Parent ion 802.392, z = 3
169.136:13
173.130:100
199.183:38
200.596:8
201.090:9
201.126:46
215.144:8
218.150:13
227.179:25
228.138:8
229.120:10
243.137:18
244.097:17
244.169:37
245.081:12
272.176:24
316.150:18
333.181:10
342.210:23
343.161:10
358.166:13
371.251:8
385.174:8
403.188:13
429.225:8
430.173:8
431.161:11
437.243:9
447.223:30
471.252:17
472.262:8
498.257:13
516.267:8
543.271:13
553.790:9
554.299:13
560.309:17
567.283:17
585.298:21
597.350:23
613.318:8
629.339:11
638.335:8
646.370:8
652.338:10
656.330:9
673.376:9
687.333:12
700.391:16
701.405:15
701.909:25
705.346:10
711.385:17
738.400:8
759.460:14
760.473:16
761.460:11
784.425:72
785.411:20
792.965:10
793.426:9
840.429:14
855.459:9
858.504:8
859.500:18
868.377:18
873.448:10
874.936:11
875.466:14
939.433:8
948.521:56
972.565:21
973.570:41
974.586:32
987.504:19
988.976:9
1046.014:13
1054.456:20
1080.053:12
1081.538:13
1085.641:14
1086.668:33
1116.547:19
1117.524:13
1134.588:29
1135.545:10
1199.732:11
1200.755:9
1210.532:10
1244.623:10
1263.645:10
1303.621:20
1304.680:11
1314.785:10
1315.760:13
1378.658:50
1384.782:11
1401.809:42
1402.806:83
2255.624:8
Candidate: GGEADNLDEFLKEFENPEVPR
Estimated probability: 0.90
Mods: none | Formula: C105H157N27O38 | Calculated mass: 2404.1183 Da | Share of listed intensity explained: 11% | Cleavages seen: 11 of 20 | Protein match: Double-strand-break repair protein rad21 homolog (RAD21, O60216) | Position in protein: 407-427 | Taxon: Homo sapiens | Measured neutral mass: 2404.154 Da
Fragment assignments: [(272.176, "y2 +PR"), (371.251, "y3 +V"), (597.350, "y5 +PE"), (711.385, "y6 +N"), (840.429, "y7 +E"), (987.504, "y8 +F"), (1116.547, "y9 +E"), (1244.623, "y10 +K"), (874.936, "y14(2+)"), (1046.014, "y17(2+) +DNL"), (1081.538, "y18(2+) +A"), (244.097, "b3 +GGE")]

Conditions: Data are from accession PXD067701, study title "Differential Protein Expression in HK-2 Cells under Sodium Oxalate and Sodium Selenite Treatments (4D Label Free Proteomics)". The material is from Homo sapiens. Sample details: strain: HK-2; material: cells; treatment: sodium oxalate. The digestion used trypsin. The instrument was Q Exactive, and the fragmentation method was HCD.